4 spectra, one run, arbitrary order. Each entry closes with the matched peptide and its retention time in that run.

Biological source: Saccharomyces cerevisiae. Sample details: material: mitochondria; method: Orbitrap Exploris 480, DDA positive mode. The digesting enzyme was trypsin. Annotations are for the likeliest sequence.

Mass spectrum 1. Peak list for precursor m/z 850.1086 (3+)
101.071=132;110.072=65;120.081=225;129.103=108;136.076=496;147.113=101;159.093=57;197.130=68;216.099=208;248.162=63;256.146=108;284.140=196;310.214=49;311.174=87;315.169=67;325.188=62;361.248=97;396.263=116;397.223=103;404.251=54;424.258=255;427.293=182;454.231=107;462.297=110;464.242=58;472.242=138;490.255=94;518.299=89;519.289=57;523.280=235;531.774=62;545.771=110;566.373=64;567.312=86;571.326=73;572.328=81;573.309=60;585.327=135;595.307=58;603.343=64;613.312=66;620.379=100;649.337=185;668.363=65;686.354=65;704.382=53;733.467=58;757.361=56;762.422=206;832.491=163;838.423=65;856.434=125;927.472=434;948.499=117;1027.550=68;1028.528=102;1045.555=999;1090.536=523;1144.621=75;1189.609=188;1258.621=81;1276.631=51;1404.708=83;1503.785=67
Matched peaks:
147.11  y1
404.25  y4
518.30  y5
649.34  y6
762.42  y7
948.50  y8
1045.56  y9
523.28  y9^2
1144.62  y10
613.31  b6
757.36  b8
856.43  b9
927.47  b10
464.24  b10^2
1090.54  b11
545.77  b11^2
1189.61  b12
595.31  b12^2
1276.63  b13
1404.71  b14
129.10  y1-H2O
1027.55  y9-H2O
1028.53  y9-NH3
838.42  b9-H2O
1258.62  b13-H2O
197.13  VP internal
216.10  SQ internal
256.15  PW-CO internal
284.14  PW internal
315.17  VSQ internal
325.19  QVP internal
397.22  PWI internal
101.07  imm Q
110.07  imm H
120.08  imm F
136.08  imm Y
159.09  imm W
Best hit: GFATVHGSVAYVSQVPWIMNGTVK
Conf.: almost certain
Runners-up: none
tR = 67.9 min

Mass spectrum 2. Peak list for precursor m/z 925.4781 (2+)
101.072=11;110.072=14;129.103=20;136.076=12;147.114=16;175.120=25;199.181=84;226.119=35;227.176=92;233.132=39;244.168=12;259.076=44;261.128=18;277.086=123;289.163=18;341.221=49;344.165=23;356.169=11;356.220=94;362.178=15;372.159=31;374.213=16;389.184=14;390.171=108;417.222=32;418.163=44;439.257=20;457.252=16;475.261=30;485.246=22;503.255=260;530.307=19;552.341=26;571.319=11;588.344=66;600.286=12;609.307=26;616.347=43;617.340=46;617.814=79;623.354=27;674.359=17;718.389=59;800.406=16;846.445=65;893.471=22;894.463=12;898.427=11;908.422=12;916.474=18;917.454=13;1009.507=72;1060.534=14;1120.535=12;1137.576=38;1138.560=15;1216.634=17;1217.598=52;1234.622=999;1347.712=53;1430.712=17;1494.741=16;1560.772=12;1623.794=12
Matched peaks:
175.12  y1
289.16  y2
417.22  y3
530.31  y4
617.34  y5
718.39  y6
846.45  y7
1009.51  y8
1137.58  y9
1234.62  y10
617.81  y10^2
1347.71  y11
674.36  y11^2
1494.74  y12
1623.79  y13
227.18  b2
356.22  b3
503.26  b4
616.35  b5
1120.54  y9-NH3
1217.60  y10-NH3
609.31  y10-NH3^2
439.26  b4-CH4SO
485.25  b4-H2O
552.34  b5-CH4SO
199.18  a2
475.26  a4
588.34  a5
916.47  precursor-H2O^2
226.12  PQ internal
233.13  M[Oxidation]I-CO internal
259.08  EM[Oxidation]-H2O internal
261.13  M[Oxidation]I internal
277.09  EM[Oxidation] internal
372.16  IEM[Oxidation]-H2O internal
389.18  PQY internal
390.17  IEM[Oxidation] internal
101.07  imm Q
136.08  imm Y
Best hit: IIEM[Oxidation]IPQYQTSIQNR
Conf.: almost certain
Runners-up: none
tR = 41.0 min

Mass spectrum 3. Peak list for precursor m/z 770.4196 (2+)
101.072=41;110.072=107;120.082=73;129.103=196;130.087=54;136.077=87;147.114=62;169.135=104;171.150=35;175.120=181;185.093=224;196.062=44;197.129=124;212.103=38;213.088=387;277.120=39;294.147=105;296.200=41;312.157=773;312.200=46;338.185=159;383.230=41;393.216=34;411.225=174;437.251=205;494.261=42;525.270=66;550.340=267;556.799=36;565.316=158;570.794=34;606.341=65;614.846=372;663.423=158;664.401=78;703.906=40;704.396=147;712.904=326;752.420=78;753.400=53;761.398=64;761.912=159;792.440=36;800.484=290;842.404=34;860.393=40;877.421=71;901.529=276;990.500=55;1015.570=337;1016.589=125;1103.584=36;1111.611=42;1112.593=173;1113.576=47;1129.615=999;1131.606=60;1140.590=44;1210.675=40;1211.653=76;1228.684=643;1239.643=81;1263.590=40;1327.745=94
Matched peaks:
175.12  y1
338.19  y2
437.25  y3
550.34  y4
663.42  y5
800.48  y6
901.53  y7
1015.57  y8
1129.62  y9
565.32  y9^2
1228.68  y10
614.85  y10^2
1327.75  y11
712.90  y12^2
213.09  b2
312.16  b3
411.23  b4
525.27  b5
877.42  b8
990.50  b9
1103.58  b10
1111.61  y9-H2O
1112.59  y9-NH3
556.80  y9-NH3^2
1210.68  y10-H2O
1211.65  y10-NH3
606.34  y10-NH3^2
703.91  y12-H2O^2
704.40  y12-NH3^2
294.15  b3-H2O
393.22  b4-H2O
860.39  b8-NH3
185.09  a2
383.23  a4
761.91  precursor-NH3^2
169.14  PV-CO internal
197.13  PV internal
296.20  PVV internal
110.07  imm H
136.08  imm Y
Best hit: DPVVNNTHIIVYR
Conf.: almost certain
Runners-up: none
tR = 35.4 min

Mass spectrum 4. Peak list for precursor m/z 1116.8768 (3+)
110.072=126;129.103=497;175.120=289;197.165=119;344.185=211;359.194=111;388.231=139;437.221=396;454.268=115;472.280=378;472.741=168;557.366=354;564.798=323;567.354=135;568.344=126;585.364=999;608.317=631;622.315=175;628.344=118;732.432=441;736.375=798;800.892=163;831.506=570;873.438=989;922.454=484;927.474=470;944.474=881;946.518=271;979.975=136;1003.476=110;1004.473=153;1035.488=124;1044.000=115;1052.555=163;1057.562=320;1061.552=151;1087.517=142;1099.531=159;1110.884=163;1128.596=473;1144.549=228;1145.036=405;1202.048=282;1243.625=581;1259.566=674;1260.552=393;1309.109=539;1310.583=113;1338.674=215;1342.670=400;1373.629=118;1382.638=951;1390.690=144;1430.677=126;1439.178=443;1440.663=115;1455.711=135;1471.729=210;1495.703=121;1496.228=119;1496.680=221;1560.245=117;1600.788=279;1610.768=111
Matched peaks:
175.12  y1
388.23  y3
608.32  y5
736.38  y6
873.44  y7
437.22  y7^2
944.47  y8
472.74  y8^2
1057.56  y9
1128.60  y10
564.80  y10^2
1243.63  y11
622.32  y11^2
1471.73  y13
1600.79  y14
800.89  y14^2
922.45  y17^2
979.98  y18^2
1044.00  y19^2
1087.52  y20^2
1144.55  y21^2
1202.05  y22^2
1259.57  y23^2
1309.11  y24^2
1382.64  y25^2
1439.18  y26^2
1495.70  y27^2
1560.25  y28^2
1610.77  y29^2
359.19  b3
472.28  b4
585.36  b5
732.43  b6
831.51  b7
946.52  b8
1061.55  b9
1390.69  b12
1035.49  y19-NH3^2
1373.63  y25-H2O^2
1430.68  y26-NH3^2
454.27  b4-H2O
567.35  b5-H2O
568.34  b5-NH3
557.37  a5
1110.88  precursor-H2O^3
344.19  TEL internal
110.07  imm H
Best hit: KTELIFVDDNSQDGSVEEVDALAHQGYNVR
Conf.: highly likely
Runners-up: none
tR = 59.4 min